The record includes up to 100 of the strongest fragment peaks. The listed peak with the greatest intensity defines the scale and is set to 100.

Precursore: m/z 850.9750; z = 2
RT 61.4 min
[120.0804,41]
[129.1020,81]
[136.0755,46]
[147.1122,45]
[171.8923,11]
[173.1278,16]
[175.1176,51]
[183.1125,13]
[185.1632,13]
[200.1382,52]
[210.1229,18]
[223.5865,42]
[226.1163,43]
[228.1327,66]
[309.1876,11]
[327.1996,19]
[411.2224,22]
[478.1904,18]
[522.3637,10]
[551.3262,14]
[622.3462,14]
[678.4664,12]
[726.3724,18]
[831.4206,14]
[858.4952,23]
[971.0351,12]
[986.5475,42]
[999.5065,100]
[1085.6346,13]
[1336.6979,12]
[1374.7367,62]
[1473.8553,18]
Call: QVVTSTVQGETLLAVR (90%)
Error: -6.7 ppm; Intensity explained: 41%; Measured neutral mass: 1699.935 Da; Order not fixed by the main ion series: Q1-V2, T4-T6, G9-V15
Annotated peaks: 175.1176 (y1), 200.1382 (a2), 210.1229 (b2-18), 228.1327 (b2), 309.1876 (b3-18), 327.1996 (b3), 411.2224 (b4-17), 858.4952 (y8), 986.5475 (y9), 1085.6346 (y10), 1374.7367 (y13), 1473.8553 (y14)

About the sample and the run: Taxonomy: Mus musculus. Sample details: material: male germ cells; fraction: fraction 3. The digest was prepared with trypsin. The measurements used Q Exactive HF as the mass spectrometer and HCD for fragmentation.